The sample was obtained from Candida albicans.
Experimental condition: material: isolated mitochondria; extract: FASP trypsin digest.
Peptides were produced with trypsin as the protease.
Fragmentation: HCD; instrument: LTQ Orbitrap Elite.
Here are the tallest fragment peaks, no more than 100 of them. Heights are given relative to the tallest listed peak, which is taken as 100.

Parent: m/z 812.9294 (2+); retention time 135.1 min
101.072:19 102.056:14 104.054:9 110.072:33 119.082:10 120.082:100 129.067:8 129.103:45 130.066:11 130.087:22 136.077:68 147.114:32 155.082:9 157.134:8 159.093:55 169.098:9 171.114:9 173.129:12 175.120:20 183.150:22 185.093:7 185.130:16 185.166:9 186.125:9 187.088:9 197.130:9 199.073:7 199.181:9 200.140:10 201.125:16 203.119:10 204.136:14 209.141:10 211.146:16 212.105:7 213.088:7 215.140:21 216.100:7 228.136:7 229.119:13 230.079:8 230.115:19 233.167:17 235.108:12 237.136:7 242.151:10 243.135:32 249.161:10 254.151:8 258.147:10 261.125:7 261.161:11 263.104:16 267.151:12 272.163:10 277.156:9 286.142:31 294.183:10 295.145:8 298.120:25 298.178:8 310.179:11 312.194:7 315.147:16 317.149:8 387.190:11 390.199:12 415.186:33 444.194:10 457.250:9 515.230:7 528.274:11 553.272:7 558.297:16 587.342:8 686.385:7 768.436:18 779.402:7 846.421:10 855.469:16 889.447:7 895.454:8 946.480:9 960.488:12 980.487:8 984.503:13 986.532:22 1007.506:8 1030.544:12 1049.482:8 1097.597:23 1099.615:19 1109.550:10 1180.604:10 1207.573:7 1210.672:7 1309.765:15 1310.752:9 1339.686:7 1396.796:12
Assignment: GDIEILESPITFYK
Estimated confidence: 0.99
Mods: none; Calculated mass: 1623.8396 Da; Matched intensity: 35%; Bonds covered: 10 of 13; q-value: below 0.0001; From protein: CDP-diacylglycerol--glycerol-3-phosphate 3-phosphatidyltransferase (PEL1, A0A1D8PQL5); Position in protein: 24-37; Observed mass: 1623.844 Da
Matched peaks: 147.114 -> y1; 310.179 -> y2; 457.250 -> y3; 558.297 -> y4; 768.436 -> y6; 855.469 -> y7; 984.503 -> y8; 1097.597 -> y9; 1210.672 -> y10; 286.142 -> b3; 415.186 -> b4; 528.274 -> b5; 129.103 -> y1-H2O; 130.087 -> y1-NH3; 258.147 -> a3; 387.190 -> a4; 294.183 -> int PIT-H2O; 298.178 -> int SPI; 312.194 -> int PIT; 102.056 -> imm. E; 120.082 -> imm. F; 136.077 -> imm. Y